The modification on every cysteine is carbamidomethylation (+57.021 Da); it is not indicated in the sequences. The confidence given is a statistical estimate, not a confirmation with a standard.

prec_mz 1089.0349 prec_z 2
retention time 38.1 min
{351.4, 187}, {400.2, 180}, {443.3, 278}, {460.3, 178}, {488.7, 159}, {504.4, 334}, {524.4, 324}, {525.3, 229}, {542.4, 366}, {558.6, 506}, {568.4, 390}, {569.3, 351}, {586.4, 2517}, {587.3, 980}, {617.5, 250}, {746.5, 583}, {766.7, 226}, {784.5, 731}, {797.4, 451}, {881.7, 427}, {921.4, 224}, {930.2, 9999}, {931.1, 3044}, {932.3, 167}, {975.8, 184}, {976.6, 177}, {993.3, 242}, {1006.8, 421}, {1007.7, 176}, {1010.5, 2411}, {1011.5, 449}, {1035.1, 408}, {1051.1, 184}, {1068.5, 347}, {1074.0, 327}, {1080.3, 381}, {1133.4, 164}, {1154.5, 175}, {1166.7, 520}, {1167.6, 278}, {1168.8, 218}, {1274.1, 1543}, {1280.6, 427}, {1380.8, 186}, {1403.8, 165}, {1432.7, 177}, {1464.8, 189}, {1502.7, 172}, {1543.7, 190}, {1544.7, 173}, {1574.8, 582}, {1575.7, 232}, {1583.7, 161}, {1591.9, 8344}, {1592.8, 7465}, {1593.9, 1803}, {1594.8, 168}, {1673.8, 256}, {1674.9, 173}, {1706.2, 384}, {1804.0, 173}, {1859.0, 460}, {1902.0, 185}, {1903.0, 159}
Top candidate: TGCPGLPNTLCFIELEVEK
How sure: very high, 99%
Other contenders: none close
Theoretical neutral mass: 2176.0544 Da; Matched intensity: 65%; Observed mass: 2176.055 Da; Order not fixed by the main ion series: T1-C3, P4-L6, P7-N8, T9-L10, F12-I13, E16-V17, E18-K19
Assigned peaks: 504.4 (y4); 568.4 (b6-H2O); 586.4 (b6); 587.3 (b6 isotope); 617.5 (y5); 746.5 (y6); 797.4 (b8); 930.2 (y16++); 1006.8 (y8); 1007.7 (y8 isotope); 1080.3 (p-H2O++); 1166.7 (y9); 1167.6 (y9 isotope); 1574.8 (y13-NH3); 1575.7 (y13-NH3 isotope); 1591.9 (y13); 1592.8 (y13 isotope); 1673.8 (b15); 1674.9 (b15 isotope); 1859.0 (y16); 1902.0 (b17); 1903.0 (b17 isotope)

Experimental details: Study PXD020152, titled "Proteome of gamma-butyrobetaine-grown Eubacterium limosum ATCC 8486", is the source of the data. The sample was prepared from Eubacterium limosum. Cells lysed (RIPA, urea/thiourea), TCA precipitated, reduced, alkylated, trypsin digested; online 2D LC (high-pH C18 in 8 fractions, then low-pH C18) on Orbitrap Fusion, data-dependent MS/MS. Sample details: strain: ATCC 8486; genome: CP019962.1; material: cells; treatment: gamma-butyrobetaine as growth substrate; dose: 50 mM; medium: defined anaerobic low salt medium. Proteolytic enzyme: trypsin. Spectrometer: Orbitrap Fusion. Fragment m/z values are accurate only to about 0.5.